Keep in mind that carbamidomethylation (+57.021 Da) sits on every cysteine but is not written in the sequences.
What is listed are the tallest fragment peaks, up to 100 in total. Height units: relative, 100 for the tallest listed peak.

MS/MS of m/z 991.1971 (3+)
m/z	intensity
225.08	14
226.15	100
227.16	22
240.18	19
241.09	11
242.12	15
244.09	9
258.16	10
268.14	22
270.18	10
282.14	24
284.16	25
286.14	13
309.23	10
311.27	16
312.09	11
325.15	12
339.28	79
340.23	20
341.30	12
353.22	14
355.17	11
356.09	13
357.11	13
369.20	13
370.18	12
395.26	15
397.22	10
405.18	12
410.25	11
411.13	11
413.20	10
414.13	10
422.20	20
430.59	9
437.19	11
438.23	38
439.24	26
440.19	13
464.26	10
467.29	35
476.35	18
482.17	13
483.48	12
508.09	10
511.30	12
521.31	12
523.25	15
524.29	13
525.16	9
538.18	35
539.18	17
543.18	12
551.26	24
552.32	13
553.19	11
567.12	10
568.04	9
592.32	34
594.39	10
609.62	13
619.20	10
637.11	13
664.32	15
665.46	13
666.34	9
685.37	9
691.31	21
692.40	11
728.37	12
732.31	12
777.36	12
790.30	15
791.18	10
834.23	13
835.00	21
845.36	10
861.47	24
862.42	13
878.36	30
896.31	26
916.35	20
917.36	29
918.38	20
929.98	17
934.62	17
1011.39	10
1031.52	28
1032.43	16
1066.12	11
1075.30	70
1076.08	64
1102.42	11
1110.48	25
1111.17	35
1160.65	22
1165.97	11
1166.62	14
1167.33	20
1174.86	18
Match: ALTPQIQAPAILSPDSHAEGIAVVGLSCR [0.99]
Mods: only the fixed ones | Molecular formula: C129H215N37O41S | Calculated monoisotopic mass: 2970.5597 Da | Precursor error: +3.3 ppm | Intensity explained: 22% | Cleavages seen: 13 of 28 | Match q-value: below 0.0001 | Source protein: Polyketide synthase PksJ (pksJ, P40806) | Taxon: Bacillus subtilis | Neutral mass: 2970.569 Da | Residues the ladder does not order: A1-T3, P4-Q5, Q7-A8, P9-I11, S13-D15, S16-A18, G20-I21, A22-V23, G25-L26, S27-R29
What each peak is: 258.16: a3; 268.14: b3-H2O or y4^2; 286.14: b3; 405.18: y3-NH3; 422.20: y3; 511.30: b5; 592.32: y5; 691.31: y6; 692.40: y6 isotope; 728.37: y14^2; 861.47: y8; 862.42: y8 isotope; 878.36: y17^2; 934.62: y18^2; 1031.52: y10; 1032.43: y10 isotope; 1075.30: y21^2; 1160.65: y11; 1174.86: y23^2

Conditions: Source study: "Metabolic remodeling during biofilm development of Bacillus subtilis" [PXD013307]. Origin (species): Bacillus subtilis subsp. subtilis NCIB 3610 = ATCC 6051 = DSM 10. Sample conditions: strain: NCIB 3610; material: pellicle biofilm cells; time: 28 h. Protease for the digest: trypsin. Frag. method: HCD. MS2 resolution: low (0.5 m/z tolerance).